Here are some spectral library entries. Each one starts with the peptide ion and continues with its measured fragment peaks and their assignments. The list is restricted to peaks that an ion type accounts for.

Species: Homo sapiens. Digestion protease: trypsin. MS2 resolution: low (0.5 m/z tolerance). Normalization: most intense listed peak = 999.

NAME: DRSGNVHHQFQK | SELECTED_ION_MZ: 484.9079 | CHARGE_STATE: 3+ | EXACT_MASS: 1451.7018
mz,INTENSITY,label
129.12,847,y1-H2O
147.07,346,y1
257.16,112,y2-H2O
258.12,225,y2-NH3
275.16,148,y2
383.69,136,b7^2+
412.73,100,y6^2+
422.28,145,y3
446.78,325,y11^3+
452.22,500,b8^2+
516.27,999,b9^2+
530.27,334,b5
531.20,122,b5 M+1
532.32,146,y4-H2O
533.25,180,y4-NH3
550.33,152,y4
589.77,474,b10^2+
629.30,552,b6
630.27,171,b6 M+1
653.71,186,b11^2+
687.37,383,y5
688.35,143,y5 M+1
766.32,845,b7
767.32,325,b7 M+1
903.35,149,b8
$$$$
Est. probability: 99%